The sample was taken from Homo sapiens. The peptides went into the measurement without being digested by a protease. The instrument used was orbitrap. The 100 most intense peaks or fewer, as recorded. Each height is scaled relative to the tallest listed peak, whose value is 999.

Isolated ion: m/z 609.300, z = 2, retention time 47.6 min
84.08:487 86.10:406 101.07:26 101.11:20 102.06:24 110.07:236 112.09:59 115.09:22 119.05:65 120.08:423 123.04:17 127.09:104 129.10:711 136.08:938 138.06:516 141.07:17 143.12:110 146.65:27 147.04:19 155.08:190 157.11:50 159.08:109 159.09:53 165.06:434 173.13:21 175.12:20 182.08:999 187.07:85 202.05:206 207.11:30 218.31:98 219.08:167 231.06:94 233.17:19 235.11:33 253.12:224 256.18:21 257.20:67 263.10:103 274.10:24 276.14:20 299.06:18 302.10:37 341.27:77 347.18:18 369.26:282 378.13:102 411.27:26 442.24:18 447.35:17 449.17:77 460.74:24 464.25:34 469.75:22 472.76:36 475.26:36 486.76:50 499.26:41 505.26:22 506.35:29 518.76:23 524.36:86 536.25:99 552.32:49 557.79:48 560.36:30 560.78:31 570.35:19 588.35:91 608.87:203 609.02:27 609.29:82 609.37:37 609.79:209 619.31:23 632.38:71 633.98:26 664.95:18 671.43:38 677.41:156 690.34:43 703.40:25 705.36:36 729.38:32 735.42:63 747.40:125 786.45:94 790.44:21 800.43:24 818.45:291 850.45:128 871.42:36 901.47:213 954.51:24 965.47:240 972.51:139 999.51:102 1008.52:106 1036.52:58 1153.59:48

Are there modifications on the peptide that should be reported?
Yes, namely oxidation on M2.

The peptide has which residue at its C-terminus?
Tyrosine, Y.

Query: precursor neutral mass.
With 1.00728 as the proton mass, (m/z − 1.00728) × 2 = 1216.585 Da.

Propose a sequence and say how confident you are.
AM(ox)KKIFDDAY
P(correct): 99%
Lower-ranked matches: none

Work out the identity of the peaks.
84.08 immonium K-NH3, 86.10 immonium L/I, 101.11 immonium K, 120.08 immonium F, 136.08 immonium Y, 155.08 b2-CH4SO+, 182.08 y1+, 219.08 b2+, 235.11 y2-H2O+, 253.12 y2+, 302.10 DDA internal, 347.18 b3+, 378.13 FDD internal, 411.27 b4-CH4SO+, 449.17 FDDA internal, 518.76 b9++, 524.36 b5-CH4SO+, 560.36 a5+, 570.35 b5-H2O+, 588.35 b5+, 671.43 b6-CH4SO+, 735.42 b6+, 850.45 b7+, 871.42 y7+, 901.47 b8-CH4SO+, 965.47 b8+, 999.51 y8+, 1008.52 a9+, 1036.52 b9+

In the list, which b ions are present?
b2, b3, b5, b6, b7, b8 and b9.